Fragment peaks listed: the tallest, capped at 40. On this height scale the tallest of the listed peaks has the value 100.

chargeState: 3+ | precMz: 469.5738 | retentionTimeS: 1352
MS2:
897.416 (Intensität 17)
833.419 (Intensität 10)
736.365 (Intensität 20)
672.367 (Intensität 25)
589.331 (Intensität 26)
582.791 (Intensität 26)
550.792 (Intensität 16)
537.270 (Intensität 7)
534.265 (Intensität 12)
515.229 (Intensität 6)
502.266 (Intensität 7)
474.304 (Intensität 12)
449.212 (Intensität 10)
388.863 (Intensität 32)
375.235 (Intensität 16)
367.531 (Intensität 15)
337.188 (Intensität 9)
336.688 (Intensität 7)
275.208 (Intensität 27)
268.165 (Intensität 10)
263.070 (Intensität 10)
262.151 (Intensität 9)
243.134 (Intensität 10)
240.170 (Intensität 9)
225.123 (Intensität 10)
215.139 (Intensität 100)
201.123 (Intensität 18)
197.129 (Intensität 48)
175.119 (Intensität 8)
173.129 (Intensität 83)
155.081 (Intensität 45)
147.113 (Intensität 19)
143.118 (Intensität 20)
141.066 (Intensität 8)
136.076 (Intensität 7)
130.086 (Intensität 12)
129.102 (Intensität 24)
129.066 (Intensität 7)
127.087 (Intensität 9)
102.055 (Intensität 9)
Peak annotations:
y1: 147.113
y2: 275.208
y7: 897.416
y7++: 449.212
y9++: 534.265
y10++: 582.791
y10+++: 388.863
b2: 243.134
y1-H2O: 129.102
y1-NH3: 130.086
b2-H2O: 225.123
a1: 102.055
a2: 215.139
int. LPG: 268.165
Best candidate: ELPGIAC[+57.0215]LM[+31.9898]DKK (0.40)

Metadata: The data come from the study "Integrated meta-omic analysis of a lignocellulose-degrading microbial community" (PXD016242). Cells separated from substrate by centrifugation, bead-beating lysis, SDS-PAGE with each lane cut into 16 slices, in-gel trypsin digestion, C18 desalting; nanoLC-MS/MS on Q Exactive, 90 min gradient, data-dependent top-10, label-free quantification. Experimental condition: organism: SEM1b microbial consortium (Ruminiclostridium thermocellum, Coprothermobacter proteolyticus, Methanothermobacter thermautotrophicus and others); material: cells from culture; medium: spruce cellulose medium; time: 38 h. Peptides were produced with trypsin as the protease. MS instrument: Q Exactive | fragmentation: HCD.